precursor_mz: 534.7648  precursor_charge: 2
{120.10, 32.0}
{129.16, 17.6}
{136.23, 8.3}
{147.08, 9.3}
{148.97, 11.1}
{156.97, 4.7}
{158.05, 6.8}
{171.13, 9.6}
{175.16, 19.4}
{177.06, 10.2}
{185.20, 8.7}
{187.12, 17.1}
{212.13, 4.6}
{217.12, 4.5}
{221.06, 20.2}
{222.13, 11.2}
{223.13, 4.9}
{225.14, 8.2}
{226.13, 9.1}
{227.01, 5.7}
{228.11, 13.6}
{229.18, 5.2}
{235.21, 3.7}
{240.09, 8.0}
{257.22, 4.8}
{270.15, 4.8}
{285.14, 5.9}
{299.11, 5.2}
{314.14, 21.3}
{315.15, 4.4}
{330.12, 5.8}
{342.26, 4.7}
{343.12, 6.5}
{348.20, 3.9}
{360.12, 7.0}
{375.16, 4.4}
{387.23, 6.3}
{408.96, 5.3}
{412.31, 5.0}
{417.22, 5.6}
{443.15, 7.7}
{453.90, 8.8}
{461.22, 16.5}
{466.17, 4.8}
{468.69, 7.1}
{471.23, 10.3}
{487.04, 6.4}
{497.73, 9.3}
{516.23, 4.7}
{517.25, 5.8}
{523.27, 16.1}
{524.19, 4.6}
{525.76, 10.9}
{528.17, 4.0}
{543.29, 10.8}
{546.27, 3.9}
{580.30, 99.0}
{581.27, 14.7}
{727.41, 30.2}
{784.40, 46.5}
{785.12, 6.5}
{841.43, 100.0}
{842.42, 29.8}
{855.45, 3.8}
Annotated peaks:
y1-17: 158.05
y1: 175.16
b2: 228.11
a3: 314.14
parent-18^2+: 525.76
b5: 580.30
b5 isotope: 581.27
y6: 727.41
y7: 841.43
ID: KVNAS[Phospho]EGKR
Chance of being right: 0.99
Competing matches: nothing close
Theoretical neutral mass: 1067.5125 Da
Intensity explained: 39%
Order not shown by the fragments: K1-V2, A4-S5, E6-K8

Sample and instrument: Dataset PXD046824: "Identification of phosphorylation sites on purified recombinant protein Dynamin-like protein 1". Sample from Homo sapiens. Sample details: material: purified recombinant Drp1 protein; extract: in-gel trypsin digest. The instrument used was Orbitrap Fusion. Expect fragment mass errors of up to 0.5 m/z.